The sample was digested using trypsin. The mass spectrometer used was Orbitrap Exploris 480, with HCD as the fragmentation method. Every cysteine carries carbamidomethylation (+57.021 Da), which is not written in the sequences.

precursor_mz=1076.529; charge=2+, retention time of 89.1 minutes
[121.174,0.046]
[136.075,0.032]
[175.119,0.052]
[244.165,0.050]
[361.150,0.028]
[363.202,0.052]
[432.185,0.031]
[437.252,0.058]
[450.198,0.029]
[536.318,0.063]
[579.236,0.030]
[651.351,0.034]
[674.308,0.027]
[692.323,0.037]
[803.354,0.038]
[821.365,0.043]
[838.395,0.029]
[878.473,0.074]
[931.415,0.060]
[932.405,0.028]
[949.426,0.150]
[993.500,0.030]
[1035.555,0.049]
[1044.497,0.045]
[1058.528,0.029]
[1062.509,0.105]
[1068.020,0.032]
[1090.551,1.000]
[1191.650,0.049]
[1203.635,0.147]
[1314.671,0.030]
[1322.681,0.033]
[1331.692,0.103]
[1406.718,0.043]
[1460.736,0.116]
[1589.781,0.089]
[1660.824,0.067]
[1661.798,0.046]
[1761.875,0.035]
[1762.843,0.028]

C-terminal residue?
Arginine [R].

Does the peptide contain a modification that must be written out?
No reportable modification.

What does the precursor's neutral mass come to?
The m/z less the proton mass (1.00728), all multiplied by 2, is 2151.043 Da.

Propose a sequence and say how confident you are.
1. IGGYTAEEQIPDNLDVYVR [99%]

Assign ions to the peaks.
1090.551 y9, 949.426 b9, 1203.635 y10, 1460.736 y12, 1062.509 b10, 1331.692 y11, 1589.781 y13, 878.473 y7, 1660.824 y14, 536.318 y4, 931.415 b9-H2O, 437.252 y3, 175.119 y1, 1044.497 b10-H2O, 821.365 b8, 803.354 b8-H2O, 692.323 b7, 1761.875 y15, 651.351 y5, 136.075 immonium Y, 1068.020 precursor-NH3++, 1314.671 y11-NH3, 993.500 y8, 932.405 b9-NH3, 674.308 b7-H2O

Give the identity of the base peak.
Identity of m/z 1090.551: y9 - the last 9 residues (PDNLDVYVR), charge 1+.

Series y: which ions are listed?
y1, y3, y4, y5, y7, y8, y9, y10, y11, y12, y13, y14 and y15.

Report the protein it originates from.
SusE outer membrane protein domain-containing protein (DWX27_10565, A0A412P9G8, Bacteroides intestinalis), residues 126 to 144.